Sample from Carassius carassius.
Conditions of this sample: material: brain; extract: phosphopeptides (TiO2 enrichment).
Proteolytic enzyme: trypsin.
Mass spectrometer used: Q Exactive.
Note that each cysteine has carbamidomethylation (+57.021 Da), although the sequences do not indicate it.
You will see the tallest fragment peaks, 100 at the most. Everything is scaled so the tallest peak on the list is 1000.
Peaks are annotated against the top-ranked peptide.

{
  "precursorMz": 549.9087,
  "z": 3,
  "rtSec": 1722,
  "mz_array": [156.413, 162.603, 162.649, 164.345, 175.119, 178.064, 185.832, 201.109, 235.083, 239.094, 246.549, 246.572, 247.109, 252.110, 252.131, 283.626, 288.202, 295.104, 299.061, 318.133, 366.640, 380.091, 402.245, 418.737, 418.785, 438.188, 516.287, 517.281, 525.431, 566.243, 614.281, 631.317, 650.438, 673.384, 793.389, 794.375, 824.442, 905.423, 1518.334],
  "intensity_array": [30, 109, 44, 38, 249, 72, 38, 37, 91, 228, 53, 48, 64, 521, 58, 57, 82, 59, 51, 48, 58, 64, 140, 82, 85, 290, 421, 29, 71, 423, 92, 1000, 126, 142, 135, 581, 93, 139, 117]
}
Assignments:
| m/z | ion |
|---|---|
| 175.119 | y1 +R |
| 288.202 | y2 +I |
| 402.245 | y3 +N |
| 516.287 | y4 +N |
| 631.317 | y5 +N(+0.98) |
| 794.375 | y6 +Y |
| 252.110 | b2 +NH |
| 438.188 | b3 +W |
| 566.243 | b4 +Q |
| 283.626 | b4 2+ |
| 614.281 | y5-NH3 |
| 905.423 | y7-NH3 |
| 235.083 | b2-NH3 |
Hits:
#1 NHWQCQYN(+0.98)NNIR, probability 80%
#2 NHWQCQYNN(+0.98)NIR, probability 10%
The peaks do not settle the modification site.
Protein match: E1 ubiquitin-activating enzyme (LOC113094692, A0A6P6P543)
Precursor neutral mass: 1646.704 Da